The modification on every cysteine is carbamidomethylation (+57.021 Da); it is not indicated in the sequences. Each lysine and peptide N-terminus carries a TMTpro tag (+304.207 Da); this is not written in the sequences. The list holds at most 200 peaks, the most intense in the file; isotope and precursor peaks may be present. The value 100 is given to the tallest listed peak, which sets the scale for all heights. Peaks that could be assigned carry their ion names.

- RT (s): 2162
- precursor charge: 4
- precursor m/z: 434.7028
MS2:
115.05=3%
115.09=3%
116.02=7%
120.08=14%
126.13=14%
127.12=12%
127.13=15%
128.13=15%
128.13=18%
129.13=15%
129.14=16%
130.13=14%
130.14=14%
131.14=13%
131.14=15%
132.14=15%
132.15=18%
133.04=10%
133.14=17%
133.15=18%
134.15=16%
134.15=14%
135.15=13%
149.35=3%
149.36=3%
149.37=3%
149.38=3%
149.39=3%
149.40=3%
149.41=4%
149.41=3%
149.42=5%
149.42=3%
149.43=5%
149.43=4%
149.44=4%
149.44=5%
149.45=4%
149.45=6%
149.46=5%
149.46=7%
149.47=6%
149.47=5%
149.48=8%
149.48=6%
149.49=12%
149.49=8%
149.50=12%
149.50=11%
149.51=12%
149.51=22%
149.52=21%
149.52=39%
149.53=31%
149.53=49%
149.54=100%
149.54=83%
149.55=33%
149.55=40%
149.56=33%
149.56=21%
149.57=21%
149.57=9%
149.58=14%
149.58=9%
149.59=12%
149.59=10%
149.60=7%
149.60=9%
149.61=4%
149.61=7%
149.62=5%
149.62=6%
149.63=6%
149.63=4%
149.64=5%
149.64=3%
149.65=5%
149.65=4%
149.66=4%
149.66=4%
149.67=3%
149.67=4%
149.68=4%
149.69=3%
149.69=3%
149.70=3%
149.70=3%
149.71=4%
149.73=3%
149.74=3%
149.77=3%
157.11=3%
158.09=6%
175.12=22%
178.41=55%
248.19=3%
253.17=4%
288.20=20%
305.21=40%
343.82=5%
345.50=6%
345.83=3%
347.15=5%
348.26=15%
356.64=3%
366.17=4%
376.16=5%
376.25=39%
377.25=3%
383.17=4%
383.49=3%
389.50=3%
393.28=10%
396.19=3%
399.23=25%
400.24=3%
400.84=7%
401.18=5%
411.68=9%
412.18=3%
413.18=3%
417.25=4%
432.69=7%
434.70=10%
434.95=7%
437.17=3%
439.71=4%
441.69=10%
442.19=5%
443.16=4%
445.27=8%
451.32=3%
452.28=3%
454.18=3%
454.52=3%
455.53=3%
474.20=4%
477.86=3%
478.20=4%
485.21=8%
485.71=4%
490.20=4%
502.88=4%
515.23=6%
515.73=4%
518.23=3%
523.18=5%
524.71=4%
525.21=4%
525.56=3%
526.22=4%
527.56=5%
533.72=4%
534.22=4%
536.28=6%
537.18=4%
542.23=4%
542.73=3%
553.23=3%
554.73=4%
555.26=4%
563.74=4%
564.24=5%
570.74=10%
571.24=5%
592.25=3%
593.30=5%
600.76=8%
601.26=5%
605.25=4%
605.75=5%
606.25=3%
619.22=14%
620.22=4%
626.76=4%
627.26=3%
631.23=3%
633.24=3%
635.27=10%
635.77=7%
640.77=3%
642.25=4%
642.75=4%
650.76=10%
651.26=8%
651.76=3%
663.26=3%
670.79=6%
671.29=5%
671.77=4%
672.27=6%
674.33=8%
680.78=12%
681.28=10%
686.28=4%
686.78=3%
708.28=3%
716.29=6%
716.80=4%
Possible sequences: unknown
Neutral mass: 1734.782 Da

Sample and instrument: Sampled organism(s): Homo sapiens. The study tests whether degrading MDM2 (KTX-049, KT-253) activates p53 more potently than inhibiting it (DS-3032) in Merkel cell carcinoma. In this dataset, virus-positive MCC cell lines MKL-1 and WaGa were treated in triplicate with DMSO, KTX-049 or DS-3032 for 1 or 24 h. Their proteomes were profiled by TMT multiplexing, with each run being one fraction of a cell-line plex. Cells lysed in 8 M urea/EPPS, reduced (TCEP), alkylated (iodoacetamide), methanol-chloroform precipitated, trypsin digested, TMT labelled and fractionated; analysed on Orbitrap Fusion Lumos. The peptides come from proteins digested with trypsin. Acquisition: HCD on Orbitrap Fusion Lumos.